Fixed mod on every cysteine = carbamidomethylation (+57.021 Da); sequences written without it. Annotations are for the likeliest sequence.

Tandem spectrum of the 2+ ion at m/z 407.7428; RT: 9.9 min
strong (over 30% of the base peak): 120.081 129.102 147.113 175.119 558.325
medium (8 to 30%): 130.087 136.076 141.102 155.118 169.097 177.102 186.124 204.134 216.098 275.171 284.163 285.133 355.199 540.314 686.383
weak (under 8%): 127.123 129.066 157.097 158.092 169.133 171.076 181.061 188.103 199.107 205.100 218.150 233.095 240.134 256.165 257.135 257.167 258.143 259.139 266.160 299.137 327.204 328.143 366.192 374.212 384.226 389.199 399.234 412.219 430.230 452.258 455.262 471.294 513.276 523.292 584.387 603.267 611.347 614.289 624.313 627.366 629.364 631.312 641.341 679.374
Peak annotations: {"147.113": "y1 +K", "204.134": "y2 +G", "629.364": "y6", "686.383": "y7 +G", "186.124": "b2 +KG", "611.347": "b6", "129.102": "y1-H2O", "130.087": "y1-NH3", "258.143": "y5-NH3++", "169.097": "b2-NH3", "399.234": "precursor-NH3++"}
Suggested sequence: KGPAEKGK, probability 0.50; or KGAPEKGK, probability 0.40
The order of two neighbouring residues is in doubt.

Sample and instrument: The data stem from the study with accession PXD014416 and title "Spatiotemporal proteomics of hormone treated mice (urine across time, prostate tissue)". The analysed material came from Mus musculus. Urine: 3 kDa filter, urea in-solution trypsin digestion, C18 desalting. Prostate: SDS/deoxycholate homogenization, 30 kDa filter-aided trypsin digestion, SCX and C18 cleanup. NanoLC C18, Q Exactive HF, top-15 DDA HCD, label-free. The peptides come from proteins digested with trypsin. Fragmentation was done with HCD.